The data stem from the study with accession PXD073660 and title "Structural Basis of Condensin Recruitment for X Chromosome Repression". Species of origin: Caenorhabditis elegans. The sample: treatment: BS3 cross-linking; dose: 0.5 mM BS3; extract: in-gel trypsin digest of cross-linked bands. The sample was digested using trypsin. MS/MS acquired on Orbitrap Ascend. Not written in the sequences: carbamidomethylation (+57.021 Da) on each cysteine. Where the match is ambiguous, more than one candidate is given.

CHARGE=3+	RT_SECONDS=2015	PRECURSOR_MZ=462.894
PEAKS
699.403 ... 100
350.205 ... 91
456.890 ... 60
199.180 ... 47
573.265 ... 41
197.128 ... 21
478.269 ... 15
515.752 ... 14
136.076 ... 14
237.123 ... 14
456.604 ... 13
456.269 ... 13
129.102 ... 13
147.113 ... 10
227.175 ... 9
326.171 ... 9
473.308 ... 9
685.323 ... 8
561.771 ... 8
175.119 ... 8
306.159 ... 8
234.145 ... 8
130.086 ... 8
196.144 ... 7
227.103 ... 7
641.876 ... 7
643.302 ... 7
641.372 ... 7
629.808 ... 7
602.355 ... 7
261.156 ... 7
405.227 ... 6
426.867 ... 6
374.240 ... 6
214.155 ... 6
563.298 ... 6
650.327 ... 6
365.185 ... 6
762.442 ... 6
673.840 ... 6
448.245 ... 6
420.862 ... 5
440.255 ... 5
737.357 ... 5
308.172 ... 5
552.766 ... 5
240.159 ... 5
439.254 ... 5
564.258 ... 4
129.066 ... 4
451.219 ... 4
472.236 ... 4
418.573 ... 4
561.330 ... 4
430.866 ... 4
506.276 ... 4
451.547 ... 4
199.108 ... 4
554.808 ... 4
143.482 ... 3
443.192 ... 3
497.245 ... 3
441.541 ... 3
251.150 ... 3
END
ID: unassigned
Neutral mass: 1385.660 Da